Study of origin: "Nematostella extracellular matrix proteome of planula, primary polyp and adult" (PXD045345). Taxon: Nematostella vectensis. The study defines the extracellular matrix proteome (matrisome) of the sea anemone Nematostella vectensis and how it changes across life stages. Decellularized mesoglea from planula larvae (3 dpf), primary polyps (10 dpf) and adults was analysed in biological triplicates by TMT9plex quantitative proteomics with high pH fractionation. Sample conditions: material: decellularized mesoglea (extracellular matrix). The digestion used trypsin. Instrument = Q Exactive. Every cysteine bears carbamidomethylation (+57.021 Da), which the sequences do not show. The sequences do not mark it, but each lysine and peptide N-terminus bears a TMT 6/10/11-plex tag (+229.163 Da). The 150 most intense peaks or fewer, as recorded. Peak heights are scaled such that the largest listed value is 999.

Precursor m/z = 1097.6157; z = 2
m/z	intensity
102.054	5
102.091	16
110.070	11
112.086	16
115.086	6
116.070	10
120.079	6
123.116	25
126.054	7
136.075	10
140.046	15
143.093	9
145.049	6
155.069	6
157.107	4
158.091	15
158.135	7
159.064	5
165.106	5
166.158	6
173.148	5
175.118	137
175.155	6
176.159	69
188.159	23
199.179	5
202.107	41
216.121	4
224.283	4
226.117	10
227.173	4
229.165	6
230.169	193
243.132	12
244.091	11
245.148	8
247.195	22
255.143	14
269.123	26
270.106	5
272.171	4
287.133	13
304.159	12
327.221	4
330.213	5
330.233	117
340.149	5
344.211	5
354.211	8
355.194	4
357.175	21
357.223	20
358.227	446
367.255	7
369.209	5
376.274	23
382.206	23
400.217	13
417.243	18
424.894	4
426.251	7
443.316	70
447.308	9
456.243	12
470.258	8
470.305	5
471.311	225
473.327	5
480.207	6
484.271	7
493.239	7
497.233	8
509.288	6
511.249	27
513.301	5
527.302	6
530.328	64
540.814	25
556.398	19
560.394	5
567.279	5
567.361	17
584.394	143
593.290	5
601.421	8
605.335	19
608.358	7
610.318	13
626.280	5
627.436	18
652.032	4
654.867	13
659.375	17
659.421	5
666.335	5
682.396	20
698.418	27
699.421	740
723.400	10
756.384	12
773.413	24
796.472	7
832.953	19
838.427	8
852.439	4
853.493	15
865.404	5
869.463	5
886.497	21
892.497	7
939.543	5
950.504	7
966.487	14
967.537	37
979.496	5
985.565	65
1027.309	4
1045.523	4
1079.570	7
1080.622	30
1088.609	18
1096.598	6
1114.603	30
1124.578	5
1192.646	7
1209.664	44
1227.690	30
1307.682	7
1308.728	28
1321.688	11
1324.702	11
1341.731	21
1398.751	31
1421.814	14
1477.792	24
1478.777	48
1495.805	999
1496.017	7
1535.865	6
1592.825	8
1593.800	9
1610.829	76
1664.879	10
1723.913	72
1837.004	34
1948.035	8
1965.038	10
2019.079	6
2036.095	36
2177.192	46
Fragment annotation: y13+ = 1495.805, b4+ = 699.421, b1+ = 358.227, b2+ = 471.311, intact tag = 230.169, b3+ = 584.394, y1+ = 175.118, a1+ = 330.233, y14+ = 1610.829, y15+ = 1723.913, a2+ = 443.316, y8+ = 985.565, y4+ = 530.328, y13-NH3+ = 1478.777, b9+ = 1209.664, b7+ = 967.537, y16+ = 1837.004, y12+ = 1398.751, b8+ = 1080.622, y10+ = 1227.690, y9+ = 1114.603, b10+ = 1308.728, PGNIE internal = 511.249, PGN internal = 269.123, y13-H2O+ = 1477.792, y6+ = 773.413, PGNI internal = 382.206, y7+ = 886.497, NIE internal = 357.175, y11+ = 1341.731, b4-NH3+ = 682.396, a3+ = 556.398, precursor-H2O++ = 1088.609, y3+ = 417.243, y5+ = 659.375, Imm-R-NH3 = 112.086, b6+ = 853.493, y1-NH3+ = 158.091, b11+ = 1421.814, PGNIEV internal = 610.318, y3-NH3+ = 400.217, y2-NH3+ = 287.133, y6-NH3+ = 756.384, NIEV internal = 456.243, IE internal = 243.132, y2+ = 304.159, NE internal = 244.091, y11-NH3+ = 1324.702, y14-NH3+ = 1593.800, y14-H2O+ = 1592.825, LNEL internal = 470.258, b5+ = 796.472, b9-NH3+ = 1192.646, b7-NH3+ = 950.504, b12+ = 1535.865, y4-NH3+ = 513.301, a7+ = 939.543, DPG internal = 270.106, IL-CO internal = 199.179, Imm-E = 102.054, y7-NH3+ = 869.463, IL internal = 227.173, y1-H2O+ = 157.107
Peptide matches:
  QILDPGNIEVLNELLER - 99%
PTMs: only the fixed ones | Formula: C94[13C]4H165N24[15N]O31 | Monoisotopic mass: 2193.2208 Da | Mass error: -1.8 ppm | Protein match: Fibronectin type-III domain-containing protein (NEMVEDRAFT_v1g197962, A7RJC2) | Protein positions: 2320-2336 | Taxon: Nematostella vectensis | Measured neutral mass: 2193.217 Da